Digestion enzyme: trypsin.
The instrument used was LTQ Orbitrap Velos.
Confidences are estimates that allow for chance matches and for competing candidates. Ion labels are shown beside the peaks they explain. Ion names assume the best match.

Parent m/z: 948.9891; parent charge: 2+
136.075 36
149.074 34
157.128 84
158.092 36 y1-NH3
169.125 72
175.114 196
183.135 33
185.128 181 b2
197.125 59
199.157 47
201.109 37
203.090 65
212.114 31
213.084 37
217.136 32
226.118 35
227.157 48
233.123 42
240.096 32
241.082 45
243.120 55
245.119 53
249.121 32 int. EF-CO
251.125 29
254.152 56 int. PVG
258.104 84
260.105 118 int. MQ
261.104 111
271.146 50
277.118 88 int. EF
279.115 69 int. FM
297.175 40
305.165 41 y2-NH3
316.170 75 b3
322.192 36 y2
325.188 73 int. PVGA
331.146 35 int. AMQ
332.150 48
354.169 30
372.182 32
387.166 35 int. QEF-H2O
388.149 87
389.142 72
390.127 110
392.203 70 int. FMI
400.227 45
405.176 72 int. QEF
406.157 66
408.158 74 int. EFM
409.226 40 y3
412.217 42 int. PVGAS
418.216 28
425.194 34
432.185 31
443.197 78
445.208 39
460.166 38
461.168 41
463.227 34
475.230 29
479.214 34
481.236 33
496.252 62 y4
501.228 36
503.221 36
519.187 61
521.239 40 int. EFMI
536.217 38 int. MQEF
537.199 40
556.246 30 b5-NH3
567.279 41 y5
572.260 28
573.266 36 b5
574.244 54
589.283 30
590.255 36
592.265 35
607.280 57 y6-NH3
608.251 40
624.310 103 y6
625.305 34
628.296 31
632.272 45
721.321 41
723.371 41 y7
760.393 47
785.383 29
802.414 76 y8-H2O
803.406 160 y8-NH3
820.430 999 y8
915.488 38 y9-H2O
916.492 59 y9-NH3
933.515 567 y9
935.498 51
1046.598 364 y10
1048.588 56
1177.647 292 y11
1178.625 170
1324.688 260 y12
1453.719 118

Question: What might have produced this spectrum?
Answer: LAMQEFMILPVGASSFR
Match confidence: confident

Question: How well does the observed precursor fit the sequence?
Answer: -0.1 ppm, based on a calculated m/z of 948.9892.

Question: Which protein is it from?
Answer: Alpha-enolase (Eno1, P17182), residues 163 to 179; number of other genes with the same peptide: 1.

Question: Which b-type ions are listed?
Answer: b2, b3 and b5.

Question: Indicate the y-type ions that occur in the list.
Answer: y2, y3, y4, y5, y6, y7, y8, y9, y10, y11 and y12.